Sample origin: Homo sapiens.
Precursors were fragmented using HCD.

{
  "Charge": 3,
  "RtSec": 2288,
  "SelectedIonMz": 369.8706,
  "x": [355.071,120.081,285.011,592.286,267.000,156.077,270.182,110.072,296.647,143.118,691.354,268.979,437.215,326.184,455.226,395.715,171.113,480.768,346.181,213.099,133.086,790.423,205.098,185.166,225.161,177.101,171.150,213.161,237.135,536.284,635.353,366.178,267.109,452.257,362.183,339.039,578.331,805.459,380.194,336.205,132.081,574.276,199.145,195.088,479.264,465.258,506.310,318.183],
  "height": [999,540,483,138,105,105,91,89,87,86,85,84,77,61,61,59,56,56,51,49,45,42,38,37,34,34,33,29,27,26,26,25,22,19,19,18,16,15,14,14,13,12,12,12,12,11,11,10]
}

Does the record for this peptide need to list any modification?
No, there is none to report.

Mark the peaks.
y1	156.077
y2	213.099
y3	326.184
y4	455.226
y5	592.286
y5^2	296.647
y6	691.354
y6^2	346.181
y7	790.423
y7^2	395.715
y8^2	452.257
y9^2	480.768
b2	205.098
b3	318.183
y2-18	195.088
y4-18	437.215
y5-18	574.276
a2	177.101
internal-GI-28	143.118
internal-GI	171.113
internal-VV-28	171.150
internal-IV-28	185.166
internal-VV	199.145
internal-IV	213.161
internal-VH	237.135
internal-HE	267.109
internal-GIV	270.182
internal-VVH	336.205
internal-HEL-18	362.183
internal-VHE	366.178
internal-HEL	380.194
internal-VHEL	479.264
H immonium	110.072
F immonium	120.081

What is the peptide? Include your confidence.
FGIVVHELGH
Match confidence: near certain, 99%

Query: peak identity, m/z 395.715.
The peak at m/z 395.715 comes from y7^2, that is, the last 7 residues (VVHELGH), charge 2+.